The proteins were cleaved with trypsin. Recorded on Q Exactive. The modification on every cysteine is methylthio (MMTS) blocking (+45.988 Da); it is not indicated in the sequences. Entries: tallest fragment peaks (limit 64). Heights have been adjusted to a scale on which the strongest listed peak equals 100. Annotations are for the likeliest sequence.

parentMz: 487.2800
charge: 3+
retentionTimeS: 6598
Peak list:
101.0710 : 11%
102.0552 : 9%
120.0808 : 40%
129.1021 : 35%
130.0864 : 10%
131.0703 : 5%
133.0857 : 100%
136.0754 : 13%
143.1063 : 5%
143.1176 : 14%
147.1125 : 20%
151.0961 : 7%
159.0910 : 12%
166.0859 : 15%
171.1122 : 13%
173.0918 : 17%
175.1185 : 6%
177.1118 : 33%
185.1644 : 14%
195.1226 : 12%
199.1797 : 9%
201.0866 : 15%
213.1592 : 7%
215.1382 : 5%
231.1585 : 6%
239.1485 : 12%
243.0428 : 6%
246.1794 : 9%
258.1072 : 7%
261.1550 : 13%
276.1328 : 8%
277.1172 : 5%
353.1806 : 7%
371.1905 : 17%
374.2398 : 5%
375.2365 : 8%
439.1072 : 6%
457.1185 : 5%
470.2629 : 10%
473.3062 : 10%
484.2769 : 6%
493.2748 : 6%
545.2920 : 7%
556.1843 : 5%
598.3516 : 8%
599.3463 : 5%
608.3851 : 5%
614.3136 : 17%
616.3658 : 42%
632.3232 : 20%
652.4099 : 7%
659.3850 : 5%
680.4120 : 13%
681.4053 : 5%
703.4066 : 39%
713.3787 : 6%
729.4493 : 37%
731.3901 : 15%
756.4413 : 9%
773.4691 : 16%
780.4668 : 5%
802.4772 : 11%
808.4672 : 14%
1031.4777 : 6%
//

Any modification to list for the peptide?
No, none to report.

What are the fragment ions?
616.3658 (y5); 729.4493 (y6); 129.1021 (y1-H2O); 147.1125 (y1); 632.3232 (b6); 371.1905 (internal-IEQ); 614.3136 (b6-H2O); 731.3901 (b7); 101.0710 (imm Q); 470.2629 (internal-VIEQ); 130.0864 (y1-NH3); 246.1794 (y2); 102.0552 (imm E); 598.3516 (y5-H2O); 545.2920 (b5); 353.1806 (internal-IEQ-H2O); 713.3787 (b7-H2O); 484.2769 (internal-IEQI)

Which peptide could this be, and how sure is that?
{"KLSSESVIEQIVK": "very likely, 90%"}

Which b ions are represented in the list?
b5, b6 and b7.